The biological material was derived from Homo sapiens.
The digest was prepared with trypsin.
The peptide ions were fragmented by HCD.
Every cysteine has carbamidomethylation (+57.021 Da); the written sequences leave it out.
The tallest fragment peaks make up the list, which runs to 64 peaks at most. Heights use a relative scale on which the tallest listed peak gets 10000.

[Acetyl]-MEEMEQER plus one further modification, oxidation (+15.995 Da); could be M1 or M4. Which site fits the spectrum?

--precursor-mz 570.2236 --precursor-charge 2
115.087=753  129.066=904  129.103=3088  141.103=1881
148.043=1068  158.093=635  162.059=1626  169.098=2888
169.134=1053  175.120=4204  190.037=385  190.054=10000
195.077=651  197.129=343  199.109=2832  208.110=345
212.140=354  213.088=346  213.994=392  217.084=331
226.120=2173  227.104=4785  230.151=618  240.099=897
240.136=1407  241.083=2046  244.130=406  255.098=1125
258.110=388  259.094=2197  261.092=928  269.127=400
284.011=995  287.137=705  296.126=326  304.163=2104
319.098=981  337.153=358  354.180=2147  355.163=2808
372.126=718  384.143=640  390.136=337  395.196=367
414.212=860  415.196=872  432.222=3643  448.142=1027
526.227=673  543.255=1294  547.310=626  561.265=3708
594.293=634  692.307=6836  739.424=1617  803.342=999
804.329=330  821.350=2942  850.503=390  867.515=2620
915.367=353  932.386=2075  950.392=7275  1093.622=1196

b1 at 190.054, y5 at 692.307 and y7 at 950.392 will fit M1 but will not fit M4. The residue carrying it is M1: [Acetyl]-M[Oxidation]EEMEQER.

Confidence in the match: almost certain
Peaks accounted for: 158.093: y1-NH3 | 162.059: a1 | 175.120: y1 | 190.054: b1 | 240.099: internal EQ-H2O | 241.083: internal EE-H2O | 255.098: b2-CH4SO | 258.110: internal EQ | 259.094: internal EE | 261.092: internal EM | 287.137: y2-NH3 | 304.163: y2 | 319.098: b2 | 372.126: internal EEM-H2O | 384.143: b3-CH4SO | 390.136: internal EEM | 414.212: y3-H2O | 415.196: y3-NH3 | 432.222: y3 | 448.142: b3 | 543.255: y4-H2O | 561.265: y4 | 692.307: y5 | 803.342: y6-H2O | 804.329: y6-NH3 | 821.350: y6 | 932.386: y7-H2O | 950.392: y7